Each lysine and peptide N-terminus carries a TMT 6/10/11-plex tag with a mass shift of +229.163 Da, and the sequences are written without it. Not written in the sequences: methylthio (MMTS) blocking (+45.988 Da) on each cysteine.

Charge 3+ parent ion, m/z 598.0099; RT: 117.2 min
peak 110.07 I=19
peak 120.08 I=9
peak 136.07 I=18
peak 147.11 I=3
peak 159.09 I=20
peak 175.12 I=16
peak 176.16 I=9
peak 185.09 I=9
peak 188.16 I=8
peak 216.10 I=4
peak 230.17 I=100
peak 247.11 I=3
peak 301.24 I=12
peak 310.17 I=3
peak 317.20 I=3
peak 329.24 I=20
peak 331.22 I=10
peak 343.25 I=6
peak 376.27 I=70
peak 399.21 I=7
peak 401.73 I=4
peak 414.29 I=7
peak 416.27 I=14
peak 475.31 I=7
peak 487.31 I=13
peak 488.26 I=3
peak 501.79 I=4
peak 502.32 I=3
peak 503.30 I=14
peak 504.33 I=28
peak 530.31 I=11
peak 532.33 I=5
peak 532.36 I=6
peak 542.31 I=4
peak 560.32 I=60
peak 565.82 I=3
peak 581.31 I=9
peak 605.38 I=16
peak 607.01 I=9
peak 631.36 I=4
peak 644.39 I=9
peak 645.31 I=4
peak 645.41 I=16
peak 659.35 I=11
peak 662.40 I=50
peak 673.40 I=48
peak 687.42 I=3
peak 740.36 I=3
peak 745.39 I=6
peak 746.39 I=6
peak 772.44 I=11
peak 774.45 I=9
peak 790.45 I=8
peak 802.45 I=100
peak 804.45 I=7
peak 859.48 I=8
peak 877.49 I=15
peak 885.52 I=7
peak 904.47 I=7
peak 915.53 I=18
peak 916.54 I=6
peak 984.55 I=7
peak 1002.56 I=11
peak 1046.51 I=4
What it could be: {"VSSGLEISQGTQK": 0.99}
Molecular formula: C71[13C]8H136N18[15N]2O26
Cleavages seen: 12 of 12
Taxon: Rattus norvegicus
Measured neutral mass: 1791.008 Da
Residues whose order the peaks leave open: none
Explained peaks: 216.10 is internal SQ, 230.17 is cleaved tag, 301.24 is a1, 329.24 is b1, 376.27 is y1, 416.27 is b2, 475.31 is a3, 487.31 is y2-NH3, 503.30 is b3, 504.33 is y2, 532.33 is a4, 542.31 is b4-H2O, 560.32 is b4, 605.38 is y3, 644.39 is y4-H2O, 645.41 is a5, 662.40 is y4, 673.40 is b5, 774.45 is a6, 790.45 is y5, 802.45 is b6, 859.48 is y6-H2O, 877.49 is y6, 915.53 is b7, 984.55 is b8-H2O, 1002.56 is b8

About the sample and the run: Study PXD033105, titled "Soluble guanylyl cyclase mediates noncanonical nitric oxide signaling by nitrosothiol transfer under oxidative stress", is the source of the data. The study covers Mus musculus and Rattus norvegicus. The enzyme used for digestion was trypsin. Instrument = Q Exactive HF.